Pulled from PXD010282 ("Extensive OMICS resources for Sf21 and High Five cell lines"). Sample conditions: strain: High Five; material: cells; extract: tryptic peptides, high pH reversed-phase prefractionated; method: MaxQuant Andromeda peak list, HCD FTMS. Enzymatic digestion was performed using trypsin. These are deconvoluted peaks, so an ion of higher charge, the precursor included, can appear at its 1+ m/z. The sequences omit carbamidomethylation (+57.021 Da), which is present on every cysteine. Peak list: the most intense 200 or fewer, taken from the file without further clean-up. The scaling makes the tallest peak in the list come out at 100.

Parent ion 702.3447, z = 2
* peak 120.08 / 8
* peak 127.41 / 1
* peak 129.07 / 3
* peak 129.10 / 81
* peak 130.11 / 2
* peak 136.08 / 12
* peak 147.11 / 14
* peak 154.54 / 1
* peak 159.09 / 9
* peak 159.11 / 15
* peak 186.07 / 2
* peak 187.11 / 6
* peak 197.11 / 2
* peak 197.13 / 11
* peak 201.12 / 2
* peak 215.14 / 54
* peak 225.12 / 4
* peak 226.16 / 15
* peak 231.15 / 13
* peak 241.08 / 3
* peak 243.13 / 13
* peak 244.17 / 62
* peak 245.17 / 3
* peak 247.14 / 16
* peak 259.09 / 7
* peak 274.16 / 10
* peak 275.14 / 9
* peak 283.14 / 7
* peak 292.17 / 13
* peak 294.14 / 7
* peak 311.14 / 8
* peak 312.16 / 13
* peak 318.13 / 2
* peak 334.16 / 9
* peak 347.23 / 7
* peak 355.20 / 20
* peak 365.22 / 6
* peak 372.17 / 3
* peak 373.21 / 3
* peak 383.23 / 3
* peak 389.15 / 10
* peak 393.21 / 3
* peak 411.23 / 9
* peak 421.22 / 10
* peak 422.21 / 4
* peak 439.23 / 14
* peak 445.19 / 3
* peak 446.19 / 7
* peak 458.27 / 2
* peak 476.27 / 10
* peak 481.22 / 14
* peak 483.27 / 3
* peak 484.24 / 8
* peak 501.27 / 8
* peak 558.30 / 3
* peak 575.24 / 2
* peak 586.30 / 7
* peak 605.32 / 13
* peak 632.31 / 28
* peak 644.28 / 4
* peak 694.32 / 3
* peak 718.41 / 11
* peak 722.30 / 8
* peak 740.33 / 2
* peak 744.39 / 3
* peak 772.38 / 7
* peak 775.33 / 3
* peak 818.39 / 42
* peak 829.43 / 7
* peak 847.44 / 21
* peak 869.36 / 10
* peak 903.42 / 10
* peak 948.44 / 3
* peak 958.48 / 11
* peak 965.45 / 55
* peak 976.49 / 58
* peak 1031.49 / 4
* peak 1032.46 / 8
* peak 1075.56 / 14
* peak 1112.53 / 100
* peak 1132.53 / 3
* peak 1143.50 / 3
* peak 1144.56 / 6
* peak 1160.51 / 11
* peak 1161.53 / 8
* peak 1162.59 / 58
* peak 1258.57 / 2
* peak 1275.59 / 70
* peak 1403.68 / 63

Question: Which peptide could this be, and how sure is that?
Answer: KYFFWMQEPK (firm)

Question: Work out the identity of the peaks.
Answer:
120.08 F immonium
129.10 y1-H2O
130.11 y1-H2O 13C
136.08 Y immonium
147.11 y1
159.09 W immonium
226.16 y2-H2O
244.17 y2
245.17 y2 13C
274.16 b2-H2O
275.14 b2-NH3
283.14 internal YF-CO
292.17 b2
311.14 internal YF
318.13 internal WM
334.16 internal FW
355.20 y3-H2O
373.21 y3
389.15 internal MQE
421.22 b3-H2O
439.23 b3
446.19 internal WMQ
481.22 internal FFW
484.24 y4-NH3
501.27 y4
586.30 b4
632.31 y5
644.28 internal YFFW
744.39 a5
772.38 b5
818.39 y6
903.42 b6
948.44 y7-NH3
965.45 y7
1031.49 b7
1112.53 y8
1132.53 a8
1143.50 b8-NH3
1160.51 b8
1258.57 y9-NH3
1275.59 y9
1403.68 precursor

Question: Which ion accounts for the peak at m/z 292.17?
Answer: It is b2 at m/z 292.17: the first 2 residues (KY), charge 1+.

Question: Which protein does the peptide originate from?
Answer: Proteasomal ubiquitin receptor ADRM1 homolog (SFRICE_000076, A0A2H1X332, Spodoptera frugiperda), residues 104 to 113 (shared; other genes: 2).

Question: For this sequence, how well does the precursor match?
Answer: Taking 702.3445 as the calculated m/z, the error equals +0.3 ppm.